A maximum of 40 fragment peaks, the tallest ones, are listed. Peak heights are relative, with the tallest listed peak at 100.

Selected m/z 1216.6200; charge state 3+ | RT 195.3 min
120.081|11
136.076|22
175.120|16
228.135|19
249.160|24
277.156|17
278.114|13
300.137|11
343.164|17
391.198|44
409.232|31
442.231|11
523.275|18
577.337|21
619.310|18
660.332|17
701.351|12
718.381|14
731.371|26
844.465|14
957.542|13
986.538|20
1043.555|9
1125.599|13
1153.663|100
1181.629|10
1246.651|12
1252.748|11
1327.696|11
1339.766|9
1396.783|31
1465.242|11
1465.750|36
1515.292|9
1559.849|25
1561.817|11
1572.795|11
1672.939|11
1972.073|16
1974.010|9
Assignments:
| m/z | ion |
|---|---|
| 120.081 | imm. F |
| 136.076 | imm. Y |
| 175.120 | y1 |
| 228.135 | int(NL) |
| 249.160 | a2 |
| 277.156 | b2 |
| 278.114 | int(YN) |
| 300.137 | int(PMA) |
| 343.164 | int(NLD) |
| 391.198 | b3 |
| 409.232 | y3 |
| 442.231 | int(NLDV) |
| 523.275 | y4 |
| 577.337 | y10²⁺ |
| 619.310 | b5 |
| 660.332 | y5 |
| 701.351 | b6-NH3 |
| 718.381 | b6 |
| 731.371 | y6 |
| 844.465 | y7 |
| 957.542 | y8 |
| 986.538 | y18²⁺ |
| 1043.555 | y19²⁺ |
| 1153.663 | y10 |
| 1181.629 | y21²⁺ |
| 1252.748 | y11 |
| 1327.696 | y23²⁺ |
| 1339.766 | y12 |
| 1396.783 | y13 |
| 1465.750 | y25²⁺ |
| 1515.292 | y26²⁺ |
| 1559.849 | y14 |
| 1572.795 | y27²⁺ |
| 1672.939 | y15 |
| 1972.073 | y18 |
Suggested sequence: LYNLDVFQ(+0.98)YELYNPMALYGSVPVLLAHNPHR, probability 65%; else LYNLDVFQYELYNPMALYGSVPVLLAHNPHR via the M+1 peak, probability 30%
A deamidated peptide is hard to tell from a heavier isotope of the unmodified one.
Protein's organism: Homo sapiens | Precursor neutral mass: 3646.838 Da

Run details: In terms of species, the sample is from Homo sapiens. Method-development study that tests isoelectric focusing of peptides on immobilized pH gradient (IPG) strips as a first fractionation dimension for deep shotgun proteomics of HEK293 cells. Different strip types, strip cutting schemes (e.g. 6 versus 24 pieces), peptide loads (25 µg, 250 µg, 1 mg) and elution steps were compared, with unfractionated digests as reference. Recorded for this sample: run type: fraction series; strain: HEK293; material: cells; dose: 250 µg peptide; fraction: 05. Protein cleavage by trypsin. Method used for fragmentation: HCD.